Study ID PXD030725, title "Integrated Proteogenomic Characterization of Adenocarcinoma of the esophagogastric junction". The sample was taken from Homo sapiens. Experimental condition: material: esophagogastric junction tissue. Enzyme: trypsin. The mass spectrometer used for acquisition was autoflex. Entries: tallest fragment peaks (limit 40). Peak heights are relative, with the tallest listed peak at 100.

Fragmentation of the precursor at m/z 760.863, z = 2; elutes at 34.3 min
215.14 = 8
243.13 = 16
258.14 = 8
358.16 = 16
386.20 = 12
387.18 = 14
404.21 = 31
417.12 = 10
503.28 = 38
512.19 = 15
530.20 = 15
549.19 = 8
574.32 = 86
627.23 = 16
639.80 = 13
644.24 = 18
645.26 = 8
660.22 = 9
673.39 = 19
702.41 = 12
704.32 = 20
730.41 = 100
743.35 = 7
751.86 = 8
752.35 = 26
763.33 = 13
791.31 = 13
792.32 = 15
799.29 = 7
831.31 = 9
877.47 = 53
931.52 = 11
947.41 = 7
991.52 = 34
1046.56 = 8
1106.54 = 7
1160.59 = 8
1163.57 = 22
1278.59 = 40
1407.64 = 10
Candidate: IEDGN[+0.9840]NFGVAVQEK (0.95)
Modified residues: deamidation on N5
Molecular formula: C65H101N17O25
Theoretical neutral mass: 1519.7155 Da
Matched intensity: 88%
Backbone bonds with an ion: 11 of 13
From protein: Proteasome activator complex subunit 1 (PSME1, Q06323)
Neutral mass: 1519.711 Da
Order not shown by the fragments: Q12-K14
Peak labels:
| m/z | ion |
|---|---|
| 404.21 | y3 |
| 503.28 | y4 |
| 574.32 | y5 |
| 673.39 | y6 |
| 730.41 | y7 |
| 877.47 | y8 |
| 991.52 | y9 |
| 1106.54 | y10 |
| 1163.57 | y11 |
| 1278.59 | y12 |
| 639.80 | y12^2 |
| 1407.64 | y13 |
| 704.32 | y13^2 |
| 243.13 | b2 |
| 358.16 | b3 |
| 530.20 | b5 |
| 644.24 | b6 |
| 791.31 | b7 |
| 947.41 | b9 |
| 258.14 | y2-18 |
| 386.20 | y3-18 |
| 387.18 | y3-17 |
| 512.19 | b5-18 |
| 627.23 | b6-17 |
| 831.31 | b8-17 |
| 215.14 | a2 |
| 763.33 | a7 |
| 751.86 | prec-18^2 |
| 752.35 | prec-17^2 |
| 417.12 | int. EDGN[+0.9840] |